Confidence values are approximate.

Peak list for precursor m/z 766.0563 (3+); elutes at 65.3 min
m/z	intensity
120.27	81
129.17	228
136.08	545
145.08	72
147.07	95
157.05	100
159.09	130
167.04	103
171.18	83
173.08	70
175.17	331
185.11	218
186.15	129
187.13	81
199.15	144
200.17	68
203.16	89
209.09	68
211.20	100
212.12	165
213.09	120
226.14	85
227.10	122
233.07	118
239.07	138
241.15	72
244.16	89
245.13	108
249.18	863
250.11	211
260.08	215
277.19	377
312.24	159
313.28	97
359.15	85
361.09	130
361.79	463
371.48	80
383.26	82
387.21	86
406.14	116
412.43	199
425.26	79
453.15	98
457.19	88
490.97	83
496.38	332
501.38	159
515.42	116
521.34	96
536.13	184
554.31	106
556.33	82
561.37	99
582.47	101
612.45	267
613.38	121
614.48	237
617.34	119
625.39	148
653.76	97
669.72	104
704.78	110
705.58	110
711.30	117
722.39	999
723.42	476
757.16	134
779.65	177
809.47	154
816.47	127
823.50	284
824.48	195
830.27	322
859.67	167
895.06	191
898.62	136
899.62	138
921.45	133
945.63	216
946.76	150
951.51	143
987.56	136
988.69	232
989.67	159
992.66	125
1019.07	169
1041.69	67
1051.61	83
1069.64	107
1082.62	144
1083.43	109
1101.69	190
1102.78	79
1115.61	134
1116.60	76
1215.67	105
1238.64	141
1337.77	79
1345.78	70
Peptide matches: {"YLEPFAHTVGVMQTPEALHR": "99%"}
Chemical formula: C104H158N28O29S; Theoretical neutral mass: 2295.1470 Da; Error: +0.0 ppm; Share of listed intensity explained: 40%; Bonds covered: 14 of 19; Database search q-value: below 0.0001; Observed mass: 2295.147 Da; Stretches of unproven order: Y1-L2, P4-T8
Assigned peaks:
- imm. Y, 136.08
- y1, 175.17
- a2, 249.18
- b2, 277.19
- y2, 312.24
- y6++, 361.79
- b3, 406.14
- y7++, 412.43
- y3, 425.26
- y4, 496.38
- y5, 625.39
- y12++, 669.72
- y6, 722.39
- y6 isotope, 723.42
- y7, 823.50
- y7 isotope, 824.48
- y8, 951.51
- y9, 1082.62
- y9 isotope, 1083.43
- b10, 1115.61
- b10 isotope, 1116.60
- y11, 1238.64
- y12, 1337.77
- b12, 1345.78

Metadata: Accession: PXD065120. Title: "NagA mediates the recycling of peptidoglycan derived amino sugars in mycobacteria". Material from Mycolicibacterium smegmatis was analysed. Experimental condition: material: whole cells; medium: Middlebrook 7H9; time: mid-exponential phase (OD600 0.8); genotype: wild type. The protease here was trypsin. Measurements were performed with Orbitrap Fusion as the instrument. MS2 resolution: low (0.5 m/z tolerance).